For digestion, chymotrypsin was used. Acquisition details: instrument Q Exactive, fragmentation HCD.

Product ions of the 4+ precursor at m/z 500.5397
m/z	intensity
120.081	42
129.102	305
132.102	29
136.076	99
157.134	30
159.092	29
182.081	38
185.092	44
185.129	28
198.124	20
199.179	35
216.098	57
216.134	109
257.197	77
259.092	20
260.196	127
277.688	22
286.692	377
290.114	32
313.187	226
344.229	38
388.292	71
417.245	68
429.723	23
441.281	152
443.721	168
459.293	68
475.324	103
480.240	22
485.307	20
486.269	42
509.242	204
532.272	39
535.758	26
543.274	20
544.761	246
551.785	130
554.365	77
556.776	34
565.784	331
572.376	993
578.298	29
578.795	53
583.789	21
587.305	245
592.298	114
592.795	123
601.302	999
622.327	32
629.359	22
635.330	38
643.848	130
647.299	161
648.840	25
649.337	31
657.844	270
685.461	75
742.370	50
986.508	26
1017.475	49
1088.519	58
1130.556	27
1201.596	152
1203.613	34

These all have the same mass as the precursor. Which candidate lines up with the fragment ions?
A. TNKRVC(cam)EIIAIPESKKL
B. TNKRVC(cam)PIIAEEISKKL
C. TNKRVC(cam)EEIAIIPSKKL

Candidate C: TNKRVC(cam)EEIAIIPSKKL. For the b and y ions, the match counts are 5 for A, 5 for B and 15 for C.

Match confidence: 99%
Ion assignments:
601.302  b10^2
572.376  y5
286.692  y5^2
565.784  b9^2
657.844  b11^2
313.187  internal-PSK
509.242  b8^2
441.281  internal-PSKK
1201.596  b10
260.196  y2
592.795  b10-NH3^2
592.298  b10-H2O^2
216.134  internal-SK
475.324  y4
554.365  y5-H2O
257.197  internal-KK
685.461  y6
388.292  y3
216.098  b2
742.370  b6-NH3
1017.475  b8
185.092  internal-PS
344.229  internal-SKK
556.776  b9-H2O^2
649.337  b11-NH3^2
157.134  internal-IA-CO
132.102  y1
185.129  internal-IA
1130.556  b9
648.840  b11-H2O^2
277.688  y5-H2O^2
198.124  internal-SK-H2O
259.092  internal-EE